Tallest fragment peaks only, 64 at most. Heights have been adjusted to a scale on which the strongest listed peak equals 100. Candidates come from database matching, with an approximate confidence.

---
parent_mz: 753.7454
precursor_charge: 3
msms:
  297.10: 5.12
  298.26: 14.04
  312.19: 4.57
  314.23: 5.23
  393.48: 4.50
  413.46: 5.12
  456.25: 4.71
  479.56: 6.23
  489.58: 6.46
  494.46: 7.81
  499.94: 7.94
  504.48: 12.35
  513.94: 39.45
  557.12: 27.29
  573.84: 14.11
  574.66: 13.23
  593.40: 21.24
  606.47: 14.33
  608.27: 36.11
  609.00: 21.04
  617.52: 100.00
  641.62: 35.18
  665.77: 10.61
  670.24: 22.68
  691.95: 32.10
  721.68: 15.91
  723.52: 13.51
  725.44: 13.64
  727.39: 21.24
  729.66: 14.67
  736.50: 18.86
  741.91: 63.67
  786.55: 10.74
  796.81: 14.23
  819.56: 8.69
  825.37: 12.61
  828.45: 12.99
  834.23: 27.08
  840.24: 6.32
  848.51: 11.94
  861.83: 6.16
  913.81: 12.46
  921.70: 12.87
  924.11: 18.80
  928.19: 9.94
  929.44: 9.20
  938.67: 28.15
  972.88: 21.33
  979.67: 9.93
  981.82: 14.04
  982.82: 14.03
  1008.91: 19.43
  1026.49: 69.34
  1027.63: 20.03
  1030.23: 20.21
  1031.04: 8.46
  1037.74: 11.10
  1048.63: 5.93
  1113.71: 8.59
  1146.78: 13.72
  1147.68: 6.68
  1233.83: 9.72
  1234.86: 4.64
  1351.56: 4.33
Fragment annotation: b13^2+ 617.52 | y10 1026.49 | y16^2+ 741.91 | y10^2+ 513.94 | b13-H2O^2+ 608.27 | y13^2+ 641.62 | y11^2+ 557.12 | y6 670.24 | b5 593.40 | y7 727.39 | y21^2+ 1030.23 | y10 iso1 1027.63 | b20^2+ 924.11 | b12^2+ 573.84 | y2 298.26 | b21^2+ 981.82 | y8 828.45 | b17-H2O^2+ 786.55 | b14^2+ 665.77 | y9 929.44 | b3 314.23
Potential peptides:
- TVIR(+10.01)LPSGSGPASPTTGSAVDIR(+10.01) (0.99)
Modified residues: a heavy SILAC label on R4 and a heavy SILAC label on R23 | Chemical formula: C83[13C]12H163N21[15N]8O33 | Precursor mass error: +0.5 ppm | Intensity explained: 53% | Measured neutral mass: 2258.214 Da | Order not shown by the fragments: T1-V2, R4-L5, P6-S7, G8-G10, P11-A12, S18-V20, I22-R23

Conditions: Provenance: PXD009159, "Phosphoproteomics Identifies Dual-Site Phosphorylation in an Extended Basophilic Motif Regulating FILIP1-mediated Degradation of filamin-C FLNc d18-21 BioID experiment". Taxonomy: Mus musculus. The study asks which proteins lie close to the filamin-C (FLNc) Ig-like domains 18-21, including its unique insert, in contracting mouse myotubes, using quantitative BioID. SILAC-labelled C2 myotubes expressing BirA* alone, BirA*-FLNc d18-21 with biotin, or BirA*-FLNc d18-21 without biotin were mixed 1:1:1 before streptavidin pull-down. Triple SILAC C2 myotubes with electrical pulse stimulation for 4 h, 50 µM biotin for 24 h, lysates mixed 1:1:1, streptavidin bead capture, on-bead trypsin digestion, nano-RPLC C18 on LTQ Orbitrap Elite with CID. Experimental condition: strain: C2; material: myotubes; treatment: electrical pulse stimulation 4 h; time: differentiation day 4; extract: streptavidin pull-down of biotinylated proteins; mixed conditions: BirA* control, BirA*-FLNc d18-21 with biotin, BirA*-FLNc d18-21 without biotin. enzyme=trypsin. Acquisition instrument: LTQ Orbitrap Elite. Fragment tolerance: 0.5 m/z.